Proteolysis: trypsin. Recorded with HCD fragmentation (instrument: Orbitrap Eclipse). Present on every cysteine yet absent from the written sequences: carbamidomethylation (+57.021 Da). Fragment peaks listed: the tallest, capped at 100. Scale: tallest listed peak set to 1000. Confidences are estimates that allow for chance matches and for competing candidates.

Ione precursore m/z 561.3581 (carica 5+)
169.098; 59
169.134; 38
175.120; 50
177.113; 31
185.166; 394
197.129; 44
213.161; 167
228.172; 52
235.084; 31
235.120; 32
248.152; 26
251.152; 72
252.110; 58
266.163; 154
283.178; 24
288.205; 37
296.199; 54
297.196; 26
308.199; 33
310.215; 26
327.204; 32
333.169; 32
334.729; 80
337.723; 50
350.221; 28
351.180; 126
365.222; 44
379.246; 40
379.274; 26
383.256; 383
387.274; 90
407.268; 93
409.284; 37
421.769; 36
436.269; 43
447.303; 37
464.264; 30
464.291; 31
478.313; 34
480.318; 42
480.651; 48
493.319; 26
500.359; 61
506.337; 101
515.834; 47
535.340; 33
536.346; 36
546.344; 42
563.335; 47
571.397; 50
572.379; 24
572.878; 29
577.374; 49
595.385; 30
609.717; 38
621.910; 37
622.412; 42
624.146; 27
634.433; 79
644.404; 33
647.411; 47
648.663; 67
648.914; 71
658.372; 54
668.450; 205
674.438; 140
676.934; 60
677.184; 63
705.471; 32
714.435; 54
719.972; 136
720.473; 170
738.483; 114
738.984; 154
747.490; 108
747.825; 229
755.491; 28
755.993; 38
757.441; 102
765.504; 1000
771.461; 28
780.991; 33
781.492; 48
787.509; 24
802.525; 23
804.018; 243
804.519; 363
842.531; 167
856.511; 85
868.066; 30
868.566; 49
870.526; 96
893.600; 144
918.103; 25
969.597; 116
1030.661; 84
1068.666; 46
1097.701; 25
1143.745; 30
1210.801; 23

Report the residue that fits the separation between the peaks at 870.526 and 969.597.
Difference 99.071, in line with valine (V) (residue mass 99.068).

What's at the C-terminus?
Arginine (R).

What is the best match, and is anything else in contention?
VLVNHPPLVVKPAPVVLHKPPAIVLR
Certainty: firm, 99%

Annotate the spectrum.
175.120	y1
288.205	y2
387.274	y3
500.359	y4
571.397	y5
668.450	y6
334.729	y6(2+)
765.504	y7
383.256	y7(2+)
893.600	y8
447.303	y8(2+)
1030.661	y9
515.834	y9(2+)
1143.745	y10
572.379	y10(2+)
621.910	y11(2+)
719.972	y13(2+)
480.318	y13(3+)
755.491	y14(2+)
804.018	y15(2+)
536.346	y15(3+)
868.066	y16(2+)
747.490	y21(3+)
213.161	b2
563.335	b5
757.441	b7
870.526	b8
969.597	b9
1068.666	b10
647.411	b12(2+)
780.991	b15(2+)
185.166	a2
535.340	a5
842.531	a8
169.098	int(PA)
169.134	int(PV-CO)
197.129	int(PV)
228.172	int(VK)
235.120	int(HP)
251.152	int(LH)
252.110	int(NH)
266.163	int(HK)
296.199	int(PVV)
297.196	int(KPA)
308.199	int(PPL)
310.215	int(PLV)
327.204	int(LVN)
350.221	int(VLH)
351.180	int(VNH)
365.222	int(PAPV)
379.246	int(LHK)
407.268	int(PPLV)
409.284	int(PLVV)
464.264	int(LVNH)
464.291	int(PAPVV)
506.337	int(PPLVV)
546.344	int(PVVLH)
577.374	int(PAPVVL)
634.433	int(PPLVVK)
674.438	int(PVVLHK)
480.651	y13(3+) isotope
572.878	y10(2+) isotope
622.412	y11(2+) isotope
720.473	y13(2+) isotope
747.825	y21(3+) isotope
755.993	y14(2+) isotope
781.492	b15(2+) isotope
804.519	y15(2+) isotope
868.566	y16(2+) isotope

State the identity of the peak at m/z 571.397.
The ion at m/z 571.397 is y5, corresponding to the last 5 residues (AIVLR), charge 1+.

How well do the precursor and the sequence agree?
The theoretical value, m/z 561.3578, yields a relative error of +0.6 ppm.

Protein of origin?
Chorion protein S38 (Cp38, P07183), residues 136 to 161; it is shared, with other genes numbering 1.

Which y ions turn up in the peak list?
y1, y2, y3, y4, y5, y6, y7, y8, y9, y10, y11, y13, y14, y15, y16 and y21.